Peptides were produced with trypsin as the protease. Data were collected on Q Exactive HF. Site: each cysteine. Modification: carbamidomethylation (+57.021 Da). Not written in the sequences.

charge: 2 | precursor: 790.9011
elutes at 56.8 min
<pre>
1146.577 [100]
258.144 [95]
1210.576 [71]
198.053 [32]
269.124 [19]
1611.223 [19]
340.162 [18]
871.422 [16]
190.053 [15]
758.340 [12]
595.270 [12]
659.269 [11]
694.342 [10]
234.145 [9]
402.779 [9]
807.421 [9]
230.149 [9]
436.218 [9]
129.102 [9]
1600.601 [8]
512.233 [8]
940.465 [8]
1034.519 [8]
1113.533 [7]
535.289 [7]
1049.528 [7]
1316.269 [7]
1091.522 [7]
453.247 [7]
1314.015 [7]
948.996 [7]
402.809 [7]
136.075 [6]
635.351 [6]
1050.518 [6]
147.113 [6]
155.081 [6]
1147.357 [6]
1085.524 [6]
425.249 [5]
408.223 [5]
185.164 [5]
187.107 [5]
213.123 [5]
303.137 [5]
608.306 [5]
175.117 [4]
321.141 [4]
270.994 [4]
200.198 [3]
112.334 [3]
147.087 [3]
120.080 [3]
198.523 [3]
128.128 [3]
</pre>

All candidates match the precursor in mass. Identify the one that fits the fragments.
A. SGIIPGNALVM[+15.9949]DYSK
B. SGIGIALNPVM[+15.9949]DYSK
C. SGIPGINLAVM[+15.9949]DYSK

Chosen: A (SGIIPGNALVM[+15.9949]DYSK). Series b and y, matched ions: 10 for A, 6 for B and 6 for C.

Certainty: 99%
Peak identities:
y11-64 1146.577
b3 258.144
y11 1210.576
internal PGN 269.124
internal PGNA 340.162
y7 871.422
y6 758.340
y5-64 595.270
y5 659.269
y6-64 694.342
y2 234.145
y7-64 807.421
a3 230.149
y7^2 436.218
y1-18 129.102
y4 512.233
y10 1113.533
y10-64 1049.528
internal PGNAL 453.247
Imm-Y 136.075
y1 147.113